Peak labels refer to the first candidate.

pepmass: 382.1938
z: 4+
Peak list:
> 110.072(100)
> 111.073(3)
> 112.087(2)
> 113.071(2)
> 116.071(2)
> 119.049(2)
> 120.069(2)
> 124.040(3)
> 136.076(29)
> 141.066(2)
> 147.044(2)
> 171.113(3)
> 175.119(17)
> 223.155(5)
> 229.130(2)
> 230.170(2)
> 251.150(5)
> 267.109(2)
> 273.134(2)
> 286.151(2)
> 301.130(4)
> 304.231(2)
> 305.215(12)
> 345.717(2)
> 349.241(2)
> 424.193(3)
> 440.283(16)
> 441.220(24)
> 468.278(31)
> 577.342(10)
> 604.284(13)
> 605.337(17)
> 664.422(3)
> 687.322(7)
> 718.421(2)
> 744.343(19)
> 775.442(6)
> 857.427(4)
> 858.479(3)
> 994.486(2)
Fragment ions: 110.072 (immonium H), 111.073 (immonium H M+1), 112.087 (immonium R-NH3), 136.076 (immonium Y), 171.113 (internal LG), 175.119 (y1), 223.155 (internal HL-CO), 251.150 (internal HL), 267.109 (internal HE), 273.134 (internal YH-CO), 286.151 (y2-H2O), 301.130 (internal YH), 305.215 (whole tag), 424.193 (y3-NH3), 440.283 (a1), 441.220 (y3), 468.278 (b1), 577.342 (a2), 604.284 (y4), 605.337 (b2), 687.322 (y5-CH4SO), 718.421 (b3), 744.343 (y6-CH4SO), 775.442 (b4), 857.427 (y7-CH4SO), 858.479 (b5-CH4SO), 994.486 (y8-CH4SO)
Best candidate: (tmtpro)-YHLGM(ox)YHER
ID confidence: 0.99
Close rivals: none in contention
Calculated monoisotopic mass: 1524.7468 Da
Precursor error: -0.5 ppm
Organism: Homo sapiens
Neutral mass: 1524.746 Da

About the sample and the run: Material from Homo sapiens was analysed. Recorded for this sample: strain: HepaRG. Digested with trypsin.